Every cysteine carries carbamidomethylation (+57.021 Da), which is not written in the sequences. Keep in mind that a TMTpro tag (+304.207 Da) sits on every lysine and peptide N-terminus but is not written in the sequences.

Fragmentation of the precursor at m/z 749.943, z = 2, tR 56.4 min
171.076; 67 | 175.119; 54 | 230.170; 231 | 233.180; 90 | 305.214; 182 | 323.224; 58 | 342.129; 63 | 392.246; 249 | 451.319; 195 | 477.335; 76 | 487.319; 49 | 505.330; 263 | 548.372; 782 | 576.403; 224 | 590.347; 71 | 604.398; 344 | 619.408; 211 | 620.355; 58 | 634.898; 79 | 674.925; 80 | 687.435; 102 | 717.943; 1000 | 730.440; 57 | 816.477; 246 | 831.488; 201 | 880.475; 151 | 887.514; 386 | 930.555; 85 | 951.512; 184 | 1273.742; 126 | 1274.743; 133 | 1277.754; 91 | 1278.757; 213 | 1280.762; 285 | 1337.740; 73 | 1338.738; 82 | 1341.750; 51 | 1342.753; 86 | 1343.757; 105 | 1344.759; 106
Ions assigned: parent-CH4SO²⁺ (717.943), y(2) (548.372), b(6)-CH4SO (887.514), b(3) (604.398), b(2) (505.330), b(1) (392.246), b(5)-CH4SO (816.477), a(3) (576.403), y(3) (619.408), y(5)-CH4SO (831.488), y(1) (451.319), b(6) (951.512), tag ion (305.214), b(5) (880.475), b(4)-CH4SO (687.435), y(6)-CH4SO (930.555), a(2) (477.335), y(4)-H2O (730.440), b(2)-H2O (487.319)
Best candidate: SLVM(ox)EAPK (confidence 0.99)
Modifications: oxidation on M4 | Share of listed intensity explained: 69% | Taxon: Homo sapiens | Order taken from the database: M4-E5

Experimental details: Organism of origin: Homo sapiens. The protein sample was treated with trypsin for digestion. Instrument: Orbitrap Exploris 480, HCD.